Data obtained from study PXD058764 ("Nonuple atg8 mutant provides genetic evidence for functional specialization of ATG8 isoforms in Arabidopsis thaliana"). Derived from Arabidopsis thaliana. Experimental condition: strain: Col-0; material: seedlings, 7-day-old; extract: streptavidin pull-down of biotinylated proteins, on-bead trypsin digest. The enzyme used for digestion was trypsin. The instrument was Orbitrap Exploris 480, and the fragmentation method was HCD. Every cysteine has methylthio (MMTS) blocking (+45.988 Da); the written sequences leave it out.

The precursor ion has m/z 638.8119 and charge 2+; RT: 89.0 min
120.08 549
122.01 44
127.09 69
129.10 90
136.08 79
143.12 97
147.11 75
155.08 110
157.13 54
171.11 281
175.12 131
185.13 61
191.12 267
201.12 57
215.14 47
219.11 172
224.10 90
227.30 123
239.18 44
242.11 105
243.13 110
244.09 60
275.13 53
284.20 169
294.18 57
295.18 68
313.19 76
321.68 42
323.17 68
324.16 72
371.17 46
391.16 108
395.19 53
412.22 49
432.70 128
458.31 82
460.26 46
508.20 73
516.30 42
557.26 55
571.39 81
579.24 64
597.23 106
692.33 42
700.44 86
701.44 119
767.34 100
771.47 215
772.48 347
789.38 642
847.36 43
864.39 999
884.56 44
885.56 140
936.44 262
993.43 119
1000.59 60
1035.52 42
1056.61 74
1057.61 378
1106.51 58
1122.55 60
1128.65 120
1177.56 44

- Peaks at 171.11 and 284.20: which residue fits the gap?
  Observed 113.09, residue mass 113.08, matched to leucine or isoleucine (L/I).

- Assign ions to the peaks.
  [(175.12, "y1 +R"), (597.23, "y4 +SCW"), (767.34, "y6 +GI"), (864.39, "y7 +P"), (432.70, "y7²⁺"), (993.43, "y8 +E"), (1106.51, "y9 +L"), (1177.56, "y10 +A"), (171.11, "b2 +VA"), (284.20, "b3 +L"), (847.36, "y7-NH3"), (143.12, "a2")]

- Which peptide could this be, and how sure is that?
  VALEPGISCWR 0.99

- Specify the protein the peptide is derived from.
  Sorbitol dehydrogenase (SDH, Q9FJ95), residues 101 to 111.

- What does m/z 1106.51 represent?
  Ion: y9. m/z: 1106.51. Corresponds to the last 9 residues (LEPGISCWR), charge 1+.

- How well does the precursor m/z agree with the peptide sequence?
  The computed m/z is 638.8125; the error is therefore -0.9 ppm.

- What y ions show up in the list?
  y1, y4, y6, y7, y8, y9 and y10.